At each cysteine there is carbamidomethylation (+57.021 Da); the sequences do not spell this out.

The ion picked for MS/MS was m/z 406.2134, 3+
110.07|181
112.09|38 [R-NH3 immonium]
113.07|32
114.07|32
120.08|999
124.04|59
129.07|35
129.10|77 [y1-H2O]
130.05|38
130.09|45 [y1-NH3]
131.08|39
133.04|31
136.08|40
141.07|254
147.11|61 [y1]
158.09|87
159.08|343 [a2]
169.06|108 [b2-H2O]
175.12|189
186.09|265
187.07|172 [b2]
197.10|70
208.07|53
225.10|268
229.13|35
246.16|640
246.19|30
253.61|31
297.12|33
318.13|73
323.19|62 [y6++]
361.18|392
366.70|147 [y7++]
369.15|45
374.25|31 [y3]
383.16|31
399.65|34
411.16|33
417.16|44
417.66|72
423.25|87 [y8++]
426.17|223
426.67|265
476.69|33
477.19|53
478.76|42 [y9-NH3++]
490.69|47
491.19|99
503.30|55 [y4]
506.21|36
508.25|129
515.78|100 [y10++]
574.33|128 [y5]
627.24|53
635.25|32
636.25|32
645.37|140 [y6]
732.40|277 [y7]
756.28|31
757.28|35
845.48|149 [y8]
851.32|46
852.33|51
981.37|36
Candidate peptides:
  GEGQLSAAERAK - 0.99
Elemental formula: C49H85N17O19
Calculated monoisotopic mass: 1215.6208 Da
Mass error: -2.0 ppm
Matched intensity: 28%
Cleavages seen: 8 of 11
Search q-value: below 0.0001
Organism: Mus musculus
Precursor neutral mass: 1215.618 Da
Order not shown by the fragments: G1-E2, G3-Q4, R10-A11

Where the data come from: Species listed for the study: Homo sapiens and Mus musculus. Sample details: strain: C57BL/6; material: cerebellum; genotype: wild type; extract: whole tissue lysate (8 M urea); method: Orbitrap Exploris 480. Protease for the digest: trypsin. Peptides were fragmented with HCD.